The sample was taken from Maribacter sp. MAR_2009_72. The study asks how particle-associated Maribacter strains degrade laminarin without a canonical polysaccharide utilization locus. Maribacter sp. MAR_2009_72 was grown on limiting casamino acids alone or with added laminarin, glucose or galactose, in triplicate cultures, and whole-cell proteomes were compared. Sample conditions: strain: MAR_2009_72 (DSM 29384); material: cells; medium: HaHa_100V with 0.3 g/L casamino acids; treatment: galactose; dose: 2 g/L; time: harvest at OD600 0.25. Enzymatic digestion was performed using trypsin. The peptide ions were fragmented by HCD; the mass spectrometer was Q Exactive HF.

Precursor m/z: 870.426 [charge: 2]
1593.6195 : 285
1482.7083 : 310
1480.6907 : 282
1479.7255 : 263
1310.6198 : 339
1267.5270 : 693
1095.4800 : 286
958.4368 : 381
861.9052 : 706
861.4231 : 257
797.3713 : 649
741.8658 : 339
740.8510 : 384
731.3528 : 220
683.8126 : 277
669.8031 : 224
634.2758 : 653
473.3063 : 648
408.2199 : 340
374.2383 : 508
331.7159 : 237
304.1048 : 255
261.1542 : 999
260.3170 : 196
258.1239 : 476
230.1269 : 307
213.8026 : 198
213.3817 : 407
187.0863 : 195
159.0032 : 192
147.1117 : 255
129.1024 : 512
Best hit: AWTAEENRHGDVLNK (firm)
PTMs: none | Elemental formula: C74H114N24O25 | Theoretical neutral mass: 1738.8387 Da | Intensity explained: 74% | Cleavages seen: 8 of 14 | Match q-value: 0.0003 | Source protein: Acyl-[acyl-carrier-protein] desaturase (SAMN05192540_0945, A0A1H4KHX5) | Protein positions: 109-123 | Neutral mass: 1738.837 Da | Residues the ladder does not order: A1-W2, T3-A4, E5-R8, G10-D11
Assigned peaks:
m/z 261.1542: y2
m/z 861.9052: p-NH3 2+
m/z 1267.5270: b11
m/z 634.2758: b11 2+
m/z 797.3713: b14 2+
m/z 473.3063: y4
m/z 129.1024: y1-H2O
m/z 374.2383: y3
m/z 258.1239: b2
m/z 958.4368: b8
m/z 1310.6198: y11
m/z 741.8658: y13 2+
m/z 1482.7083: y13
m/z 230.1269: a2
m/z 1095.4800: b9
m/z 683.8126: b12 2+
m/z 1479.7255: b13
m/z 861.4231: p-H2O 2+
m/z 147.1117: y1
m/z 731.3528: b13-H2O 2+